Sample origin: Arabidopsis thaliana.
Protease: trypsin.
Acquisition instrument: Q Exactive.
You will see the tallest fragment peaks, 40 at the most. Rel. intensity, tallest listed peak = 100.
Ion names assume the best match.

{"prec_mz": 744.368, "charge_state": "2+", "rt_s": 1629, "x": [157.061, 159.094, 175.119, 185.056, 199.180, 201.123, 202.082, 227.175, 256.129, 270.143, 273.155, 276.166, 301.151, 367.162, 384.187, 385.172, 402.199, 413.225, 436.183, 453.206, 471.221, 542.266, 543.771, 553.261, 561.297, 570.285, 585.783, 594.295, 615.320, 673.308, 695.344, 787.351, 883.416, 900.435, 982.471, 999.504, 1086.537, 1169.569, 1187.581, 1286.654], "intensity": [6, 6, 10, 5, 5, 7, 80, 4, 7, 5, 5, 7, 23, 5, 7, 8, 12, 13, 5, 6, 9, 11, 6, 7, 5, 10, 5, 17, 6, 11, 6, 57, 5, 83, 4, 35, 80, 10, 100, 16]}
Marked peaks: 175.119 (y1); 185.056 (b2-NH3); 201.123 (int(VT)); 202.082 (b2); 273.155 (a3); 276.166 (y2); 301.151 (b3); 384.187 (b4-H2O); 385.172 (b4-NH3); 402.199 (b4); 413.225 (y3); 471.221 (b5-H2O); 542.266 (y4); 543.771 (y9++); 570.285 (b6-H2O); 585.783 (y10-NH3++); 594.295 (y10++); 673.308 (y5); 787.351 (y6); 883.416 (y7-NH3); 900.435 (y7); 982.471 (y8-NH3); 999.504 (y8); 1086.537 (y9); 1169.569 (y10-H2O); 1187.581 (y10); 1286.654 (y11)
First choice: SNVTSVINMEHTR
Chance of being right: 0.99
Molecular formula: C60H102N20O22S | Theoretical neutral mass: 1486.7198 Da | Bond coverage: 11 of 12 | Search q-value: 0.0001 | Order taken from the database: S1-N2